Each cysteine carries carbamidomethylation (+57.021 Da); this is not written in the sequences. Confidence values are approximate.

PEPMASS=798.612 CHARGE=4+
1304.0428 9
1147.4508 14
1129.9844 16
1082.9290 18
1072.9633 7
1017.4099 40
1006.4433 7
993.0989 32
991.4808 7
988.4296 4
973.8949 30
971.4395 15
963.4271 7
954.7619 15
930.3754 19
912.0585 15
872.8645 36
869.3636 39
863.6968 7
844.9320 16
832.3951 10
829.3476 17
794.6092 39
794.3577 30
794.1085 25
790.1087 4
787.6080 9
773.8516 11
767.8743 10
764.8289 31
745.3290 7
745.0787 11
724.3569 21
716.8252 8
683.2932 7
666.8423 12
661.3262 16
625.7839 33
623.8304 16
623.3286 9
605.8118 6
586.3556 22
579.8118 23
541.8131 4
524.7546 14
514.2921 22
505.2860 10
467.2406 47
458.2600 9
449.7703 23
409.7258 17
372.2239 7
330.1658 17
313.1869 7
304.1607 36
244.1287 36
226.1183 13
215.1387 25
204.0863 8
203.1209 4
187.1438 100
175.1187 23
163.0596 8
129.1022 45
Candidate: TLDKKPSKEMSSDSEYDSDDDRTKEER (very high, 99%)
Elemental formula: C128H207N37O56S; Theoretical neutral mass: 3190.4208 Da; Matched intensity: 83%; Backbone bonds with an ion: 19 of 26; From protein: Eukaryotic translation initiation factor 5B (EIF5B, O60841); Position in protein: 578-604; Precursor neutral mass: 3190.419 Da; Stretches of unproven order: T1-L2, P6-K8, S18-D19, R22-E25
Peak annotations:
175.1187	y1
304.1607	y2
409.7258	y6 2+
467.2406	y7 2+
524.7546	y8 2+
625.7839	y10 2+
683.2932	y11 2+
764.8289	y12 2+
829.3476	y13 2+
872.8645	y14 2+
930.3754	y15 2+
973.8949	y16 2+
1017.4099	y17 2+
1082.9290	y18 2+
1147.4508	y19 2+
869.3636	y22 3+
912.0585	y23 3+
954.7619	y24 3+
993.0989	y25 3+
745.0787	y25 4+
215.1387	b2
330.1658	b3
458.2600	b4
586.3556	b5
449.7703	b8 2+
514.2921	b9 2+
579.8118	b10 2+
623.3286	b11 2+
666.8423	b12 2+
724.3569	b13 2+
767.8743	b14 2+
832.3951	b15 2+
971.4395	b17 2+
1129.9844	b20 2+
963.4271	b25 3+
1006.4433	b26 3+
505.2860	b9-H2O 2+
187.1438	a2
794.1085	precursor-H2O 4+
794.3577	precursor-NH3 4+
244.1287	int. DK
313.1869	int. KPS
372.2239	int. DKK
745.3290	y25 4+ isotope
794.6092	precursor-NH3 4+ isotope

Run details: Sample organism: Homo sapiens. The sample: method: strong cation exchange fractionation; extract: strong cation exchange peptide fraction; fraction: SCX fraction 5. Digest: trypsin. Spectra were acquired by HCD fragmentation.